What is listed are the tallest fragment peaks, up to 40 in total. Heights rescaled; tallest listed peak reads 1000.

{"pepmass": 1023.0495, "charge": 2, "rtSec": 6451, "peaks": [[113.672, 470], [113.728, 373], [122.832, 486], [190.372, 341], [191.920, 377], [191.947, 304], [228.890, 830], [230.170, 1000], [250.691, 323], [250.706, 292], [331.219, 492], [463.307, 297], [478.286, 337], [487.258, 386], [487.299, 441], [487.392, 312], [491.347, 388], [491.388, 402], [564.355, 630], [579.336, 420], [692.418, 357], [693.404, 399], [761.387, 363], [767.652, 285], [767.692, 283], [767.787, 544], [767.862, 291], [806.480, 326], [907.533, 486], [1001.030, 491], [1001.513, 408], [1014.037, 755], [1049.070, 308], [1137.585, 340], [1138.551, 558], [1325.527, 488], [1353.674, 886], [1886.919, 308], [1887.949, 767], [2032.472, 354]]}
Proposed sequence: (tmt)-TFTLSEDDTIETSK(tmt)
Match confidence: 0.90
PTMs: a TMT 6/10/11-plex tag on the N-terminus and a TMT 6/10/11-plex tag on K14
Molecular formula: C83[13C]8H147N17[15N]2O33
Calculated mass: 2044.0618 Da
Error: +11.1 ppm
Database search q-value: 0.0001
Source protein: Beta-glucuronidase (uidA, A0A7Y7QF62)
Location: 445-458
Species: Lacticaseibacillus rhamnosus
Observed mass: 2044.084 Da
Order not shown by the fragments: S5-E6, S13-K14
Annotated peaks:
m/z 230.17: tag ion
m/z 1353.67: y10
m/z 1014.04: p-H2O++
m/z 564.36: y3
m/z 1138.55: b8
m/z 331.22: b1
m/z 907.53: y6
m/z 579.34: b3
m/z 693.40: y4
m/z 692.42: b4
m/z 1137.59: y8
m/z 478.29: b2
m/z 806.48: y5
m/z 463.31: y2

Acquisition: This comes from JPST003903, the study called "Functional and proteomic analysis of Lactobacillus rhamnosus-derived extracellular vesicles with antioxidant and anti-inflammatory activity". Sampled organism(s): Lacticaseibacillus rhamnosus. The sample: strain: BS-Pro-8 (KCTC 15876BP); material: bacterial vesicles (extracellular vesicles and cell-derived vesicles, pooled); method: TMT 6-plex, nano-LC C18, Orbitrap Exploris 480; tmt channels: extracellular vesicles and cell-derived vesicles. Proteins were subjected to digestion with trypsin. How were the ions fragmented? By HCD.